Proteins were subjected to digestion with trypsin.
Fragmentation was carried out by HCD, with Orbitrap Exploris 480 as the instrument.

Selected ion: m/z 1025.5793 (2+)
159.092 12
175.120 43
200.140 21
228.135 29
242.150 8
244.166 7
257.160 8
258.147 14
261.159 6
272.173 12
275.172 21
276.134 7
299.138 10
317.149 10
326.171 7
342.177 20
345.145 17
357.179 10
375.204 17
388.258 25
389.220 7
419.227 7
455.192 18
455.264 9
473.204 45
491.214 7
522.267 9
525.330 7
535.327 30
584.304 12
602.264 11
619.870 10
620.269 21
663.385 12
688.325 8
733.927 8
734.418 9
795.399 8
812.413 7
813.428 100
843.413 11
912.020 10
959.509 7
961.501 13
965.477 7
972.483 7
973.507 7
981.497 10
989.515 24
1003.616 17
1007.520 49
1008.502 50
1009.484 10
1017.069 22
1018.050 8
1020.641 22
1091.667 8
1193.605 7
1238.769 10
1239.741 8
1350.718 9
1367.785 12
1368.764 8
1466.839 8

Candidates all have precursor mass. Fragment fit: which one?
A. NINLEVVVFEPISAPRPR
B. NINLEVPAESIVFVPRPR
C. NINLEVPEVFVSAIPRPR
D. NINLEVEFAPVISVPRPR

D

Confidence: 99%
Assignments: 175.120 (y1), 228.135 (b2), 1017.069 (p-NH3++), 1020.641 (y9), 200.140 (a2), 342.177 (b3), 1003.616 (y9-NH3), 272.173 (y2), 584.304 (b5), 1367.785 (y12), 912.020 (y16++), 619.870 (y11++), 357.179 (internal NLE), 455.264 (b4), 1466.839 (y13), 1091.667 (y10), 795.399 (b7-NH3), 733.927 (y13++), 812.413 (b7), 525.330 (y4)